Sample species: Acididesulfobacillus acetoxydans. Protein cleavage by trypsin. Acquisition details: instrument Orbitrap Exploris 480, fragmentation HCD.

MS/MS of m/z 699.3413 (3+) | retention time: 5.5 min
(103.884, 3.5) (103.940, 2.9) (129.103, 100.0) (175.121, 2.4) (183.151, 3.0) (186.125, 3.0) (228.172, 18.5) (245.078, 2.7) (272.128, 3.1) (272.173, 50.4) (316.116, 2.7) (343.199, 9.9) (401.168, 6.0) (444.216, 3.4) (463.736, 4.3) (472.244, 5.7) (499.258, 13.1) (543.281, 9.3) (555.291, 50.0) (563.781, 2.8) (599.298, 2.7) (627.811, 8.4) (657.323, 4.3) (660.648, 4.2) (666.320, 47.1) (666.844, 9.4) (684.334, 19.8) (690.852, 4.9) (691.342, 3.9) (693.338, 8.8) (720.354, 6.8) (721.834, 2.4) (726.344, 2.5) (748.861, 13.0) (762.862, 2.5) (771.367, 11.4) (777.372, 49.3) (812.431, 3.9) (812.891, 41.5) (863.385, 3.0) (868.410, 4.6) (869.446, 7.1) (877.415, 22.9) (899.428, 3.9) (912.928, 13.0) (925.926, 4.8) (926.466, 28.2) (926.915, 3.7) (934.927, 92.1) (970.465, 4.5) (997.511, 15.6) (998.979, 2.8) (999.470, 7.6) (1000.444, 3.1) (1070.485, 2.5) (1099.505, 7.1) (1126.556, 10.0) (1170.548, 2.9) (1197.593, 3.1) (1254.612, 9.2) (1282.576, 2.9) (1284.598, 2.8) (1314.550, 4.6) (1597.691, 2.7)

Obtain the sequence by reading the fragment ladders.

The precursor sits at m/z 699.3413 with charge 3+, so the neutral mass is 2095.002 Da.

y series from the C-terminal end, starting value H2O + H+ (19.018):
y1 175.121: +156.103 = R
y2 272.173: +97.052 = P
y 555.291: +283.118 = possibly P + W
y 684.334: +129.043 = E
y 812.431: +128.097 = K
y 869.446: +57.015 = G
y 926.466: +57.020 = G
y 997.511: +71.045 = A
y 1126.556: +129.045 = E
y 1197.593: +71.037 = A
y 1254.612: +57.019 = G
End of the y ladder to MH+: 841.40 = an unresolved gap

With a proton (1.007) as the starting point, the b ladder from the N-terminus reads:
b2 228.172: +227.165 = possibly K + V
b3 343.199: +115.027 = D
b4 472.244: +129.045 = E
b5 543.281: +71.037 = A
b 657.323: +114.042 = maybe N, or G + G
b 899.428: +242.105 = possibly N + Q
b 970.465: +71.037 = A
b 1099.505: +129.040 = E
b 1170.548: +71.043 = A
b 1284.598: +114.050 = maybe N, or G + G

The complement of y 1254.612 lies 185.08 from b 657.323: possibly A + N, or G + Q

These singly charged ions give only part of the sequence: {227.165}DEA{114.042}{185.08}GAEAGGKE{283.118}PR.

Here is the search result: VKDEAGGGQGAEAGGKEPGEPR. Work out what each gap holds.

227.165: VK, 227.163 by calculation
114.042: GG, 114.043 by calculation
185.08: GQ, 185.080 by calculation
283.118: PGE, 283.117 by calculation
Total: 2094.993 Da calculated, 2095.002 Da from the precursor.

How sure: firm, 99%
Fragment matches: y1+ at 175.121, y2+ at 272.173, y5+ at 555.291, y6+ at 684.334, y7+ at 812.431, y8+ at 869.446, y9+ at 926.466, y9++ at 463.736, y10+ at 997.511, y10++ at 499.258, y11+ at 1126.556, y11++ at 563.781, y12+ at 1197.593, y12++ at 599.298, y13+ at 1254.612, y13++ at 627.811, y15++ at 720.354, y16++ at 748.861, y17++ at 777.372, y18++ at 812.891, y19++ at 877.415, y20++ at 934.927, y21++ at 998.979, b2+ at 228.172, b3+ at 343.199, b4+ at 472.244, b5+ at 543.281, b7+ at 657.323, b10+ at 899.428, b11+ at 970.465, b12+ at 1099.505, b13+ at 1170.548, b15+ at 1284.598, b17++ at 771.367, b20++ at 912.928, y6-H2O+ at 666.320, y19-H2O++ at 868.410, y20-H2O++ at 925.926, p-H2O+++ at 693.338, GK internal at 186.125, DE internal at 245.078, AEA internal at 272.128, DEA internal at 316.116